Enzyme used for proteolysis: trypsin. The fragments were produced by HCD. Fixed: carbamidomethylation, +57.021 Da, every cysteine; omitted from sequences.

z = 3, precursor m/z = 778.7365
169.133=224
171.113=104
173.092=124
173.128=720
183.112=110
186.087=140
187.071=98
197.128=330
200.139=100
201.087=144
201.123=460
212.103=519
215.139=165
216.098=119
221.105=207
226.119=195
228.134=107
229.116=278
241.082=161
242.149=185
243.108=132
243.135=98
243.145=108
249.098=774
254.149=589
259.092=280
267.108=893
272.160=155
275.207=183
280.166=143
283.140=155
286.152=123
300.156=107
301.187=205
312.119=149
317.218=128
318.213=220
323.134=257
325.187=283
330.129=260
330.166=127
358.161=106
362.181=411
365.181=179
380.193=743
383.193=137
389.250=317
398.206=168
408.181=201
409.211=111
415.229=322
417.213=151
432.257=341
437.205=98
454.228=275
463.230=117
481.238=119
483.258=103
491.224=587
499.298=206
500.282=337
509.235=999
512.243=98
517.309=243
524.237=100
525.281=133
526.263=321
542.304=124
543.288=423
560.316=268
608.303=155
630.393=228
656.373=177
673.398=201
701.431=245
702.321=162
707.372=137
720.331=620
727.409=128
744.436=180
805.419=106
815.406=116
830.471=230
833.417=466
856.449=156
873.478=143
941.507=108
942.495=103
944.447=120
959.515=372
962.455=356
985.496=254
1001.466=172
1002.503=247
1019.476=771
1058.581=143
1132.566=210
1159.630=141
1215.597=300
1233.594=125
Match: unknown